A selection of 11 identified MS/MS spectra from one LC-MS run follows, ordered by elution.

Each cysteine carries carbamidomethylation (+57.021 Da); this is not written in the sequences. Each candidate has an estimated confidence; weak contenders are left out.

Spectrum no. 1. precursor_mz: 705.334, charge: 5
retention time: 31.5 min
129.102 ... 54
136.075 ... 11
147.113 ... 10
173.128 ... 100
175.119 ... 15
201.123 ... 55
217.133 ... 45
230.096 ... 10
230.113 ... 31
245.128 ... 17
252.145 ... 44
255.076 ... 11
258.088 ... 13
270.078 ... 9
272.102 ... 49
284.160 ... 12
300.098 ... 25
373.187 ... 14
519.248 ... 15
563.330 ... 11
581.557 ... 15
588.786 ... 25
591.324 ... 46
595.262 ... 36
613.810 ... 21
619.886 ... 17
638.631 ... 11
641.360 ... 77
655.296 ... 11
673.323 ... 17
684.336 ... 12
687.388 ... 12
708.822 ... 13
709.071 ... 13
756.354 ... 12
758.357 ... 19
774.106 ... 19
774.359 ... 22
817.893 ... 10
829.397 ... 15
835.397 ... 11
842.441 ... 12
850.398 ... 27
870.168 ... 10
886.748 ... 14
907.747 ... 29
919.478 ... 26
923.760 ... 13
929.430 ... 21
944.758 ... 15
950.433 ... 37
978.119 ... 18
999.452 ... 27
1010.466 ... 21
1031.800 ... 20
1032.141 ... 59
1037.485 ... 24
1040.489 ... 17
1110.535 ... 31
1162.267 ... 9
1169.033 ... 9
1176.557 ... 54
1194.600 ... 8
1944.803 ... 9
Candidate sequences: {"TVTQPFQGDGRPCPSLM[Oxidation]DQSKPCPVKPCYR": "90%"}
Calculated mass: 3521.6312 Da
Share of listed intensity explained: 37%
Source protein: Thrombospondin type-1 domain-containing protein 7A (THSD7A, Q9UPZ6)
Taxon: Homo sapiens
Fragment ions: y1 (175.119), y4 (595.262), y7 (919.478), y9 (1176.557), y9++ (588.786), y13++ (817.893), y21+++ (850.398), y23+++ (907.747), y24+++ (950.433), y25+++ (999.452), y26+++ (1031.800), b2 (201.123), b3-H2O (284.160), a2 (173.128), int. QPF (373.187), imm(Y) (136.075), y26+++ 13C (1032.141)

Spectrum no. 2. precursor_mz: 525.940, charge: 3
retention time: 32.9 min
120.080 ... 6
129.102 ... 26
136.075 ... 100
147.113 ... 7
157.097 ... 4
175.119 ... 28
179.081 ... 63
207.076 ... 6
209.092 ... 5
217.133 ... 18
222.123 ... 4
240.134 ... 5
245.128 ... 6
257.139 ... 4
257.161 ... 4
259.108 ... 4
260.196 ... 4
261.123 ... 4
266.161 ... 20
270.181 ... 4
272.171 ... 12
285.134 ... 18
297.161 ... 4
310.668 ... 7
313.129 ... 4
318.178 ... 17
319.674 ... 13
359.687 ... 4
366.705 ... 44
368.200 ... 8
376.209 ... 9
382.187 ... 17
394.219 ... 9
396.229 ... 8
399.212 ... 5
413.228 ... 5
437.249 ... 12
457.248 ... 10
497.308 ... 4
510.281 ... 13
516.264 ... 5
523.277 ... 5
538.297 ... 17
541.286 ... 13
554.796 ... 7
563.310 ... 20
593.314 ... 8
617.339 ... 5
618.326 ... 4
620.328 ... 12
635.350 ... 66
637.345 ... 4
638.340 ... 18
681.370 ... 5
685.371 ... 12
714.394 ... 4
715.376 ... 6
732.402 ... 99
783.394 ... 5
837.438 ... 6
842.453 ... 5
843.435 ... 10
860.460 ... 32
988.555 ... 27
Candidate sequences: {"[Carbamyl]-YPFHKQPPTYVR": "99%"}
Calculated mass: 1574.7994 Da
Share of listed intensity explained: 79%
Source protein: Lipase maturation factor 2 (LMF2, Q9BU23)
Taxon: Homo sapiens
Fragment ions: y1 (175.119), y3 (437.249), y4 (538.297), y5 (635.350), y5++ (318.178), y6 (732.402), y6++ (366.705), y7 (860.460), y8 (988.555), y9++ (563.310), y11++ (685.371), y11+++ (457.248), b1 (207.076), y2-NH3 (257.161), y5-H2O (617.339), y5-NH3 (618.326), y6-H2O (714.394), y6-NH3 (715.376), y7-H2O (842.453), y7-NH3 (843.435), y9-NH3++ (554.796), a1 (179.081), int. PF-CO (217.133), int. PF (245.128), int. FH-CO (257.139), int. HK (266.161), int. FH (285.134), int. PFH (382.187), int. HKQ (394.219), int. FHK (413.228), int. PFHK (510.281), int. FHKQ (541.286), int. PFHKQ (638.340), imm(F) (120.080), imm(Y) (136.075)

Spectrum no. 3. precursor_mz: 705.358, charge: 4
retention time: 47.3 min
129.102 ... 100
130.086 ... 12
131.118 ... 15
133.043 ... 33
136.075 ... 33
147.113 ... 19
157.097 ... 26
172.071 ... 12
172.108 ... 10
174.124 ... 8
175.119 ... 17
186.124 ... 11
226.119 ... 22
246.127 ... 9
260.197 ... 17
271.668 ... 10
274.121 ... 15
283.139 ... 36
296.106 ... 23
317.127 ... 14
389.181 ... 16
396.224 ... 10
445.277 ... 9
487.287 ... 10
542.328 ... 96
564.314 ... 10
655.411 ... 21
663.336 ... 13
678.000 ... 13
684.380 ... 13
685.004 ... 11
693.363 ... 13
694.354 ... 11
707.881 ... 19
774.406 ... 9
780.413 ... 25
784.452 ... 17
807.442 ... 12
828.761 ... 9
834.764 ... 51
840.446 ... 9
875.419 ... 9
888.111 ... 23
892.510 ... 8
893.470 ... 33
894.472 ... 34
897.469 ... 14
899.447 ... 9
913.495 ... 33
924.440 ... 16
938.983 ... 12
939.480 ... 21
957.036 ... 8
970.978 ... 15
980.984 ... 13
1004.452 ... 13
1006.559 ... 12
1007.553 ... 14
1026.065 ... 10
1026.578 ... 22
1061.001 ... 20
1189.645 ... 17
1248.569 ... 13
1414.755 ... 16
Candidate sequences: {"[Carbamyl]-LCYSSDHEKLKPQYLEELPGQLK": "99%"}
Calculated mass: 2817.4007 Da
Share of listed intensity explained: 58%
Source protein: Glutathione S-transferase Mu 3 (GSTM3, P21266)
Taxon: Homo sapiens
Fragment ions: y1 (147.113), y2 (260.197), y4 (445.277), y5 (542.328), y5++ (271.668), y6 (655.411), y7 (784.452), y8 (913.495), y9 (1026.578), y10 (1189.645), y12 (1414.755), y12++ (707.881), y15++ (892.510), y16++ (957.036), y20+++ (780.413), y21+++ (834.764), y22+++ (888.111), b1 (157.097), b2 (317.127), y1-NH3 (130.086), a1 (129.102), int. PQ (226.119), int. PGQ (283.139), int. PQY (389.181), int. LPGQ (396.224), imm(C(cam)) (133.043), imm(Y) (136.075)

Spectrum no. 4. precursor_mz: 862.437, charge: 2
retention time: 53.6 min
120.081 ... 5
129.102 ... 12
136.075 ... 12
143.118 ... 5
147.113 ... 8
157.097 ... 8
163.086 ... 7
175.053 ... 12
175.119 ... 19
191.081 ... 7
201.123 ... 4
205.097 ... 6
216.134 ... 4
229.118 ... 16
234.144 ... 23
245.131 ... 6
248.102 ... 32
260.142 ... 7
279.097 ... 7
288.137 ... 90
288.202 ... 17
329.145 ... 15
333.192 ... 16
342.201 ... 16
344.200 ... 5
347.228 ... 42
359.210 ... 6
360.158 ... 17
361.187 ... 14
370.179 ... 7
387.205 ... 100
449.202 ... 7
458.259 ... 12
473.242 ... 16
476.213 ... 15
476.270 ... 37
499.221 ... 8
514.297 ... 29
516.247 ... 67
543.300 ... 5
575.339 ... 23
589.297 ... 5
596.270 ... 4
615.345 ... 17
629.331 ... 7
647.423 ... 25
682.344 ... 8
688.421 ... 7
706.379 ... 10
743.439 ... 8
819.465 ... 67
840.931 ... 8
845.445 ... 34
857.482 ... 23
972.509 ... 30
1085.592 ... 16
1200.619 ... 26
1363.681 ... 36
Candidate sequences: {"[Carbamyl]-FGIYDIDNKTPELR": "99%"}
Calculated mass: 1722.8577 Da
Share of listed intensity explained: 30%
Source protein: Copine-1 (CPNE1, Q99829)
Taxon: Homo sapiens
Fragment ions: y1 (175.119), y2 (288.202), y4 (514.297), y5 (615.345), y6 (743.439), y7 (857.482), y8 (972.509), y9 (1085.592), y9++ (543.300), y10 (1200.619), y11 (1363.681), y11++ (682.344), b1 (191.081), b2 (248.102), b3 (361.187), a1 (163.086), a3 (333.192), int. GIYD (449.202), imm(F) (120.081), imm(Y) (136.075)

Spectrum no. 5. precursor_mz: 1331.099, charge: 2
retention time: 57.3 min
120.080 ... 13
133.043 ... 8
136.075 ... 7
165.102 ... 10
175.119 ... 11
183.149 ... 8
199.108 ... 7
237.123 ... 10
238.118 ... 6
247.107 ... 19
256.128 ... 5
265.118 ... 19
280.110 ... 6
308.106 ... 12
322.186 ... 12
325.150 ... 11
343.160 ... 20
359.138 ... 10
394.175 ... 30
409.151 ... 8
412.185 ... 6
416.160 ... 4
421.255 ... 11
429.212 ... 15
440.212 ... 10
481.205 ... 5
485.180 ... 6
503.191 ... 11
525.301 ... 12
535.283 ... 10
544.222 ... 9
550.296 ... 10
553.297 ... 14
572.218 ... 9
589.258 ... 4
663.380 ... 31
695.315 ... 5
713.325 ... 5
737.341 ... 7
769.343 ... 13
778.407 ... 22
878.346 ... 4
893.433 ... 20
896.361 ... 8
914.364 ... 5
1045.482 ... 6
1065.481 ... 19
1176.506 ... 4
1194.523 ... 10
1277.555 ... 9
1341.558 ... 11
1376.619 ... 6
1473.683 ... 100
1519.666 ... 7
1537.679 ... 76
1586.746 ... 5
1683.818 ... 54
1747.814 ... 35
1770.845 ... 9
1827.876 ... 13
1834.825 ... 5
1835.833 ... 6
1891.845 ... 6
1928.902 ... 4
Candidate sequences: {"YTFCPTGSPIPVM[Oxidation]EGDDDIEVFR": "99%"}
Calculated mass: 2660.1775 Da
Share of listed intensity explained: 84%
Source protein: Bis(monoacylglycero)phosphate synthase CLN5 (CLN5, O75503)
Taxon: Homo sapiens
Fragment ions: y1 (175.119), y2 (322.186), y3 (421.255), y4 (550.296), y5 (663.380), y6 (778.407), y7 (893.433), y9 (1065.481), y10 (1194.523), y11 (1341.558), y13 (1537.679), y13++ (769.343), y15 (1747.814), y19++ (1045.482), b2 (265.118), b3 (412.185), b4 (572.218), b8 (914.364), y10-H2O (1176.506), y11-CH4SO (1277.555), y13-CH4SO (1473.683), y13-H2O (1519.666), y13-CH4SO++ (737.341), y15-CH4SO (1683.818), y16-CH4SO (1770.845), y17-CH4SO (1827.876), b2-H2O (247.107), b3-H2O (394.175), b8-H2O (896.361), a2 (237.123), a4 (544.222), int. PT (199.108), int. PTG-H2O (238.118), int. PTG (256.128), int. FC-CO (280.110), int. FC (308.106), int. PTGS (343.160), int. CPT (359.138), int. TFC (409.151), int. CPTG (416.160), int. PTGSP (440.212), int. PTGSPI (553.297), imm(F) (120.080), imm(C(cam)) (133.043), imm(Y) (136.075)

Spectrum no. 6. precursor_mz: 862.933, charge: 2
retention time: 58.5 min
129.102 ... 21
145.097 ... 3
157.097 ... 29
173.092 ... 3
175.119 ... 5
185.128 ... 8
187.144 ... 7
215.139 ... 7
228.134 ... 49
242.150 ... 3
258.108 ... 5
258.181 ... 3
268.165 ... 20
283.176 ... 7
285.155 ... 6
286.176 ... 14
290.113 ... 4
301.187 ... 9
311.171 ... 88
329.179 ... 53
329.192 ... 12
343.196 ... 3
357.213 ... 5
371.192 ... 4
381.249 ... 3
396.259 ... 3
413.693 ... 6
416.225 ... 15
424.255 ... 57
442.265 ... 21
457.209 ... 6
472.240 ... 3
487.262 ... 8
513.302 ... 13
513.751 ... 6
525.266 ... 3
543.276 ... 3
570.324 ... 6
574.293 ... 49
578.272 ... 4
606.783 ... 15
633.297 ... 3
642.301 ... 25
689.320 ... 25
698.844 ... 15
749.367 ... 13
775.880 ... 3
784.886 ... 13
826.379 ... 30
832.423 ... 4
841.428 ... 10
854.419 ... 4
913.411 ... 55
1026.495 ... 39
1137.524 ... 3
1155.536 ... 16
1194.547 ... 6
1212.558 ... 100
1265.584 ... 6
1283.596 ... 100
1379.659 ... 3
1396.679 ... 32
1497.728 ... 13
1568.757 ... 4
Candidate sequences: {"[Carbamyl]-LATLAGELSHDSASPGR": "99%"}
Calculated mass: 1723.8489 Da
Share of listed intensity explained: 96%
Source protein: EMILIN-3 (EMILIN3, Q9NT22)
Taxon: Homo sapiens
Fragment ions: y1 (175.119), y3 (329.192), y4 (416.225), y5 (487.262), y6 (574.293), y7 (689.320), y8 (826.379), y8++ (413.693), y9 (913.411), y9++ (457.209), y10 (1026.495), y10++ (513.751), y11 (1155.536), y11++ (578.272), y12 (1212.558), y12++ (606.783), y13 (1283.596), y13++ (642.301), y15 (1497.728), y15++ (749.367), y16 (1568.757), y16++ (784.886), b1 (157.097), b2 (228.134), b3 (329.179), b4 (442.265), b5 (513.302), b6 (570.324), b14 (1396.679), b14++ (698.844), b16++ (775.880), y11-H2O (1137.524), y12-H2O (1194.547), y13-H2O (1265.584), y13-H2O++ (633.297), y14-NH3 (1379.659), b3-H2O (311.171), b4-H2O (424.255), a1 (129.102), a3 (301.187), precursor-NH3++ (854.419), int. AT-CO (145.097), int. AT (173.092), int. LA (185.128), int. TL-CO (187.144), int. TL (215.139), int. LAG (242.150), int. AGE (258.108), int. ATL-H2O (268.165), int. ATL (286.176), int. TLAG (343.196), int. ATLA (357.213), int. LAGE (371.192)

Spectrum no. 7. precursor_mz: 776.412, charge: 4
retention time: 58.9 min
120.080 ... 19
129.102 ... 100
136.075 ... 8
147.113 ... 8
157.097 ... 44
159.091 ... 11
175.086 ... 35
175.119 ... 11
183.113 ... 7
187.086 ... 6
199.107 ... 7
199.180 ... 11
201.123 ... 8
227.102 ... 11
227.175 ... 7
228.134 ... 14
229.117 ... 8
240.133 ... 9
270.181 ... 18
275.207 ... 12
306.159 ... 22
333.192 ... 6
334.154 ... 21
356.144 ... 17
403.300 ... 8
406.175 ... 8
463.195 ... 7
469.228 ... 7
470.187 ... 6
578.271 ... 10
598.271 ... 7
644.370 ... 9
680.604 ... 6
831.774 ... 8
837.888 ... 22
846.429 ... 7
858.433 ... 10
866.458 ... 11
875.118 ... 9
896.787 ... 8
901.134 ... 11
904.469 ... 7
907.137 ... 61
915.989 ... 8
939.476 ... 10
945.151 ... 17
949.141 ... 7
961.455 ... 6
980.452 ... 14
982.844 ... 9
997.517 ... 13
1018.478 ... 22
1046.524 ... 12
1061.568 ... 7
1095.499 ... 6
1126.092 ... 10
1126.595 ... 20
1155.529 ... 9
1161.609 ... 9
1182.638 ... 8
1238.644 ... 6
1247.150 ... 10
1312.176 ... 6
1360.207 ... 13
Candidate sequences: {"[Carbamyl]-ILNPEEIEKYVAEIEKEKEENEKKK": "99%"}
Calculated mass: 3101.6132 Da
Share of listed intensity explained: 57%
Source protein: Proteasome subunit alpha type-7 (PSMA7, O14818)
Taxon: Homo sapiens
Fragment ions: y1 (147.113), y2 (275.207), y3 (403.300), y7 (904.469), y9 (1161.609), y14++ (866.458), y15++ (915.989), y16++ (997.517), y17++ (1061.568), y18++ (1126.092), y19++ (1182.638), y20++ (1247.150), y20+++ (831.774), y22++ (1360.207), y22+++ (907.137), y22++++ (680.604), y23+++ (945.151), y24+++ (982.844), b1 (157.097), b2 (270.181), y20-NH3++ (1238.644), a1 (129.102), int. PE-CO (199.107), int. PE (227.102), int. LN (228.134), int. PEE (356.144), int. PEEI (469.228), int. NPEE (470.187), int. PEEIE (598.271), imm(Y) (136.075), y18++ 13C (1126.595)

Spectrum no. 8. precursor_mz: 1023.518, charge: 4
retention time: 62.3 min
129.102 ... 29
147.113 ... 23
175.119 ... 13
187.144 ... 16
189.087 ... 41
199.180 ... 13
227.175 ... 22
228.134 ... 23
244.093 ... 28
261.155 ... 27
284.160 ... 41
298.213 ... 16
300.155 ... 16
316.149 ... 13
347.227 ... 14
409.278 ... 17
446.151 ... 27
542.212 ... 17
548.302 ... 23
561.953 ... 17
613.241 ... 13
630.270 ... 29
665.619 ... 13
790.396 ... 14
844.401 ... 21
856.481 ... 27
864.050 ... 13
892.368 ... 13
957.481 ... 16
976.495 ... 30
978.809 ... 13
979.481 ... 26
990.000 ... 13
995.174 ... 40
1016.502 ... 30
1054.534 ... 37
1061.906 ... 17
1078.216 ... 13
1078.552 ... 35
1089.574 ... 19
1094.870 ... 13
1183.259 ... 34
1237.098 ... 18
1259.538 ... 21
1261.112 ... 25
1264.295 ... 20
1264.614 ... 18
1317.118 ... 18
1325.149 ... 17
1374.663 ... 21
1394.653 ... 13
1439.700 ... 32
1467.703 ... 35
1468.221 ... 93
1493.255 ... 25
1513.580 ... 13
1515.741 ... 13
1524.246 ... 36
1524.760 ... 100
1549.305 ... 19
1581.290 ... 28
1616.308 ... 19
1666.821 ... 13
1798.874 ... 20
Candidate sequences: {"STINESDIAILGEVQAEKADDTERLVEM[Oxidation]EQVLSSLNK": "90%"}
Calculated mass: 4090.0264 Da
Share of listed intensity explained: 39%
Source protein: ABC-type organic anion transporter ABCA8 (ABCA8, O94911)
Taxon: Homo sapiens
Fragment ions: y1 (147.113), y2 (261.155), y5 (548.302), y22++ (1261.112), y23++ (1325.149), y24++ (1374.663), y26++ (1467.703), y26+++ (978.809), y27++ (1524.246), y27+++ (1016.502), y29++ (1616.308), b2 (189.087), b27+++ (976.495), y1-H2O (129.102), y27-NH3++ (1515.741), b3-H2O (284.160), int. IAI (298.213), int. DIA (300.155), int. SDI (316.149), int. NESD (446.151), y27++ 13C (1524.760)

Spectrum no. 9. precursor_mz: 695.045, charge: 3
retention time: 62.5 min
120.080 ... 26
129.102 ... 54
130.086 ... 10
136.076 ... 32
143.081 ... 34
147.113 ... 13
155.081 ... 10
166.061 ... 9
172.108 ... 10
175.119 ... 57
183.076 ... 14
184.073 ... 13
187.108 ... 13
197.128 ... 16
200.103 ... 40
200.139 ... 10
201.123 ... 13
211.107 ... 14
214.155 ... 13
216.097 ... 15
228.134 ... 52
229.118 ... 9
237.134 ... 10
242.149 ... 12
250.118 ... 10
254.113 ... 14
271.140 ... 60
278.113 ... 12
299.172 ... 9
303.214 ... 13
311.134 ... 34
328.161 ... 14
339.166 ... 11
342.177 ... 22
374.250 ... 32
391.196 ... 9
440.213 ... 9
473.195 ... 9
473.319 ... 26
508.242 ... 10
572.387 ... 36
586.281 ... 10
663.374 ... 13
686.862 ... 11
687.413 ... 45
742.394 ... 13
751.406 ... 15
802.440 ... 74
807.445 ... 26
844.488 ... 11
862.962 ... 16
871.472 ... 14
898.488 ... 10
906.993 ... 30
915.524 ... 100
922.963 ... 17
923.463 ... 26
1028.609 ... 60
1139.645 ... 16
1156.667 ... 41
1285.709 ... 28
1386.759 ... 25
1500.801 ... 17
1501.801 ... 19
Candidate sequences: {"[Carbamyl]-VQAQLNTEQLLDDVVAKR": "99%"}
Calculated mass: 2082.1069 Da
Share of listed intensity explained: 69%
Source protein: UAP56-interacting factor (FYTTD1, Q96QD9)
Taxon: Homo sapiens
Fragment ions: y1 (175.119), y2 (303.214), y3 (374.250), y4 (473.319), y5 (572.387), y6 (687.413), y7 (802.440), y8 (915.524), y9 (1028.609), y10 (1156.667), y11 (1285.709), y12 (1386.759), y13 (1500.801), y14++ (807.445), y15++ (871.472), y16++ (906.993), b1 (143.081), b2 (271.140), b3 (342.177), y10-NH3 (1139.645), y13-NH3++ (742.394), y15-NH3++ (862.962), b2-NH3 (254.113), int. QA-CO (172.108), int. QA (200.103), int. AK (200.139), int. LD-CO (201.123), int. QL-CO (214.155), int. NT (216.097), int. LN (228.134), int. LD (229.118), int. QL (242.149), int. QAQ (328.161), int. NTEQ (473.195), y13 13C (1501.801)

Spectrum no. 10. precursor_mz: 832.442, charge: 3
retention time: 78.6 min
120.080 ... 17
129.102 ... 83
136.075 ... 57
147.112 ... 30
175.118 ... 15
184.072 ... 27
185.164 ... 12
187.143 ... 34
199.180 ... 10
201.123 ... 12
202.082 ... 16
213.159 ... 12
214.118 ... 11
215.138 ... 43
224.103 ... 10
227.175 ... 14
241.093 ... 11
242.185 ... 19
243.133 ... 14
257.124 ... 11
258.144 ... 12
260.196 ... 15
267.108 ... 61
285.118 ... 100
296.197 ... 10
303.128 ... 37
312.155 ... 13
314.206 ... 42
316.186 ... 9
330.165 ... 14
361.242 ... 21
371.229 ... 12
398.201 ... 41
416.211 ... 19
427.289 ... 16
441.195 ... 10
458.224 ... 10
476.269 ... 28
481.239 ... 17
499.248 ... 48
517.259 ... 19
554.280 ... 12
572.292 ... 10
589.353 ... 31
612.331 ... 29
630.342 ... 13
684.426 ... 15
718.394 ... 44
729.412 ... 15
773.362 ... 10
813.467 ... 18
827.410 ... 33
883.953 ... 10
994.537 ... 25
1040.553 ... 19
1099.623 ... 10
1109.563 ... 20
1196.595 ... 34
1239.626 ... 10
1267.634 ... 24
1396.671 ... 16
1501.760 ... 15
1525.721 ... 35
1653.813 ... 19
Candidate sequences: {"[Carbamyl]-GTTITLVLKEEASDYLELDTIK": "99%"}
Calculated mass: 2494.3054 Da
Share of listed intensity explained: 83%
Source protein: Endoplasmin (HSP90B1, P14625)
Taxon: Homo sapiens
Fragment ions: y1 (147.112), y2 (260.196), y3 (361.242), y4 (476.269), y5 (589.353), y6 (718.394), y8 (994.537), y9 (1109.563), y10 (1196.595), y11 (1267.634), y12 (1396.671), y13 (1525.721), y14 (1653.813), y14++ (827.410), y15++ (883.953), y18++ (1040.553), b2 (202.082), b3 (303.128), b4 (416.211), b5 (517.259), b6 (630.342), b7 (729.412), b10 (1099.623), b14 (1501.760), y1-H2O (129.102), y2-H2O (242.185), y7-H2O (813.467), b2-H2O (184.072), b3-H2O (285.118), b4-H2O (398.201), b5-H2O (499.248), b6-H2O (612.331), int. LV-CO (185.164), int. TI-CO (187.143), int. LV (213.159), int. TI (215.138), int. LE (243.133), int. KE (258.144), int. TLV-H2O (296.197), int. LDT-H2O (312.155), int. TLV (314.206), int. TTI (316.186), int. LDT (330.165), int. LKE (371.229), int. ITLV (427.289), int. KEEA (458.224), imm(Y) (136.075)

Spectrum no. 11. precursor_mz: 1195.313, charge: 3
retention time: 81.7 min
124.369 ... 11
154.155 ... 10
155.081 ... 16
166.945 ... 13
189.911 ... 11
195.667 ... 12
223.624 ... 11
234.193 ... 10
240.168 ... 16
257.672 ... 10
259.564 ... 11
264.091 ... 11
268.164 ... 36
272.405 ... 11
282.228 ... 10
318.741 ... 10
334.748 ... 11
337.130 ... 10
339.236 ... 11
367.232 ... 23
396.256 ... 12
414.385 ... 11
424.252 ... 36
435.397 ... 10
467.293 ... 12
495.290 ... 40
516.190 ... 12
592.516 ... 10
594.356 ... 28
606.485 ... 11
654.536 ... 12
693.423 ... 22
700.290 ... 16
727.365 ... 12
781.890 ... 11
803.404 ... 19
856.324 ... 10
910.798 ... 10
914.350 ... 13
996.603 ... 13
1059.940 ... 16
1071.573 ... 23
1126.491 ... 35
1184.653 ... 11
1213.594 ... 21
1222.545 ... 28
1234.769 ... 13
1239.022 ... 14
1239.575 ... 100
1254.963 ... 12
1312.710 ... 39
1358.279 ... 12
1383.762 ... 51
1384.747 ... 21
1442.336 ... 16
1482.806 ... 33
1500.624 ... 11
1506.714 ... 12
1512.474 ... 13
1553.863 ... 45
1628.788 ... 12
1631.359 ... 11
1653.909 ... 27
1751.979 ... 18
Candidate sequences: {"[Carbamyl]-KEGEEADAPGVIPGIVGAVVVAVAGAISSFIAYQKK": "90%"}
Calculated mass: 3582.9297 Da
Share of listed intensity explained: 47%
Source protein: CD99 antigen (CD99, P14209)
Taxon: Homo sapiens
Fragment ions: y9 (1071.573), y10 (1184.653), y12 (1312.710), y13 (1383.762), y14 (1482.806), y15 (1553.863), y17 (1751.979), b11 (1126.491), b12 (1239.575), b15 (1506.714), b16++ (803.404), b8-NH3 (856.324), b12-NH3 (1222.545), int. IPG (268.164), int. PGVI (367.232), int. PGIVG (424.252), int. PGIVGA (495.290)

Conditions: Sample organism: Homo sapiens. Experimental condition: clinical group: histologically normal; time: fetal; material: testis; extract: basic reversed-phase peptide fractionation; method: basic reversed-phase fractionation, LTQ Orbitrap Elite; fraction: 07. The proteins were cleaved with trypsin. Frag. method: HCD.